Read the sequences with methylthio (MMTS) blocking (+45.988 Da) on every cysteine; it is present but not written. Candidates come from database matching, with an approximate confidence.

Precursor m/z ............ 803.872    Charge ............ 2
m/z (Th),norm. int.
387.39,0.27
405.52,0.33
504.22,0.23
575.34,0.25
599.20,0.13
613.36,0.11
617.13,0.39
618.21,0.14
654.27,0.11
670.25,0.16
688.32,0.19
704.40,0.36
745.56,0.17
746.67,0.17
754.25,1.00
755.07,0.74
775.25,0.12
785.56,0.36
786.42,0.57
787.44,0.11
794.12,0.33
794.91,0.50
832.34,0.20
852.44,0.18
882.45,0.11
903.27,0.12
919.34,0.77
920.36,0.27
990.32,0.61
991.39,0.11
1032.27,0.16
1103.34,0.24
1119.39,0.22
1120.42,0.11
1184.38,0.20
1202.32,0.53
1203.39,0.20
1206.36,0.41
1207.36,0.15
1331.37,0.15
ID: ATDLSEASQEAVEEK - high, 99%
Calculated mass: 1605.7370 Da
Intensity explained: 60%
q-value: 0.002
From protein: ADF-H domain-containing protein (BEMITA_LOCUS1067, A0A9P0G1H1)
Organism: Bemisia tabaci
Residues the ladder does not order: A1-L4, E14-K15
Annotation: 504.22 [y(4)], 575.34 [y(5)], 599.20 [b(6)-H2O], 617.13 [b(6)], 618.21 [b(6) isotope], 670.25 [b(7)-H2O], 688.32 [b(7)], 704.40 [y(6)], 775.25 [b(8)], 794.91 [precursor-H2O++], 832.34 [y(7)], 903.27 [b(9)], 919.34 [y(8)], 920.36 [y(8) isotope], 990.32 [y(9)], 991.39 [y(9) isotope], 1032.27 [b(10)], 1103.34 [b(11)], 1119.39 [y(10)], 1120.42 [y(10) isotope], 1184.38 [b(12)-H2O], 1202.32 [b(12)], 1203.39 [b(12) isotope], 1206.36 [y(11)], 1207.36 [y(11) isotope], 1331.37 [b(13)]

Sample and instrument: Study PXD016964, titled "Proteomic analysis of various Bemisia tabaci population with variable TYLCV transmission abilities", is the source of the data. Sample: Bemisia tabaci. Conditions of this sample: material: whole adult insects; medium: cotton seedlings. The enzyme used for digestion was trypsin. Data were collected on LTQ Orbitrap Velos. MS2 resolution: low (0.5 m/z tolerance).